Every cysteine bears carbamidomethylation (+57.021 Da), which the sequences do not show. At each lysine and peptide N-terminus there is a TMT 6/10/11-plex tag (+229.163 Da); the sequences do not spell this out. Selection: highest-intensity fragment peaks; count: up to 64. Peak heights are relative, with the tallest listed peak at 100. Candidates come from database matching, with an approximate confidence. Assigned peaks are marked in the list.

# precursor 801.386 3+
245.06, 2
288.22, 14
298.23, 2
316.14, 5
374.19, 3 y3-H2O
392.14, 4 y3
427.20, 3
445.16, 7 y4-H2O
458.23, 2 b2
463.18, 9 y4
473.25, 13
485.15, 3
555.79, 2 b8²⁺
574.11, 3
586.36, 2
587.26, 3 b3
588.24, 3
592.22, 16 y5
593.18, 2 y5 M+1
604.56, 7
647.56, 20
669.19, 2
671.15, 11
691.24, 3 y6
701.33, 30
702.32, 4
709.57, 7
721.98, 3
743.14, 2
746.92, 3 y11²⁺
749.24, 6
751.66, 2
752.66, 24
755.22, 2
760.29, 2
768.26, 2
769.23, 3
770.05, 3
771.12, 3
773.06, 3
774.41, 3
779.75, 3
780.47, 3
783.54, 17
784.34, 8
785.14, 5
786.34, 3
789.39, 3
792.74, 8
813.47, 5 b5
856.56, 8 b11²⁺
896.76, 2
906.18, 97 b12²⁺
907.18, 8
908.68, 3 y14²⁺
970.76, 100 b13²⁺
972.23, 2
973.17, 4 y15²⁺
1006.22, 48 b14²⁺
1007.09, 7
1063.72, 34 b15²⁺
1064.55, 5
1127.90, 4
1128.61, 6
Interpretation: EVEPEPAEEKDVEADEE, very high, 99%
Explained intensity: 56%; Bond coverage: 10 of 16; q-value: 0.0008; Precursor neutral mass: 2401.136 Da; Peptide ends: one end was not made by the enzyme; Residues whose order the peaks leave open: E1-V2, P4-E5, A7-E8, E9-D11

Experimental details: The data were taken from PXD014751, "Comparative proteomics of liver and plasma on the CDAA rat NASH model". Organism: Rattus norvegicus. Sample details: strain: Han Wistar (RjHan:WI); time: 12 weeks on diet; diet: CDAA and CSAA animals mixed in one TMT plex. Enzymatic digestion was performed using trypsin. Measured on Orbitrap Fusion Lumos (CID). Fragments were measured at unit resolution, so match them within 0.5 m/z.